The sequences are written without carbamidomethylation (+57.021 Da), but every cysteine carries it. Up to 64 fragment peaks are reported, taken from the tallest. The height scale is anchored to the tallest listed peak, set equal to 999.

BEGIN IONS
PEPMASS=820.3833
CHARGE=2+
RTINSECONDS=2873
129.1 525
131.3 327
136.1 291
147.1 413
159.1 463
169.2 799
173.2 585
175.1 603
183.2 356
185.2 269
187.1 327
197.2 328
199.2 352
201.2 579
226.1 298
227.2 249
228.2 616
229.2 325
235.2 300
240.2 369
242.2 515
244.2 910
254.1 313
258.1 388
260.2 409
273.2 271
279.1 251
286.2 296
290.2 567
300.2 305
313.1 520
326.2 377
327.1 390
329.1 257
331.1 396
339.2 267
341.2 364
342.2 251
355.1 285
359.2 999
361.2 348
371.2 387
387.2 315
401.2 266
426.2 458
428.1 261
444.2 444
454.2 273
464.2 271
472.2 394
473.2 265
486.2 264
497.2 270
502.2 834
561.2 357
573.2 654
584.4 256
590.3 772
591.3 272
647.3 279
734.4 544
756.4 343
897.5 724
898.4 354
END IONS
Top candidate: GEAEGQAEAKGDAPGPR - 0.99
PTMs: none; Calculated monoisotopic mass: 1638.7598 Da; Cleavages seen: 9 of 16; From protein: Cell growth regulator with EF hand domain protein 1 (CGREF1, Q99674); Residues: 223-239; Protein's organism: Homo sapiens; Measured neutral mass: 1638.752 Da
Matched peaks: 159.1: a2, 175.1: y1, 187.1: b2, 258.1: b3, 329.1: y3, 387.2: b4, 426.2: y4, 444.2: b5, 486.2: b10 2+, 497.2: y5

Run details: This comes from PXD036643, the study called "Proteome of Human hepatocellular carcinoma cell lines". Species: Homo sapiens. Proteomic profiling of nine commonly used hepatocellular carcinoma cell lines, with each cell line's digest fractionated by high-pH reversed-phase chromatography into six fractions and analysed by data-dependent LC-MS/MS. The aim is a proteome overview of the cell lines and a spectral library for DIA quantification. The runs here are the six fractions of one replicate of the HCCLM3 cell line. The sample: run type: fraction series; strain: HCCLM3; material: cultured cells; health: hepatocellular carcinoma; medium: DMEM with 10% fetal bovine serum; extract: whole-cell lysate tryptic peptides, high-pH reversed-phase fractionated; fraction: 3. Proteolysis was carried out with trypsin. How were the spectra acquired? On Q Exactive HF, using HCD. Low-resolution MS/MS; allow 0.5 m/z on fragment masses.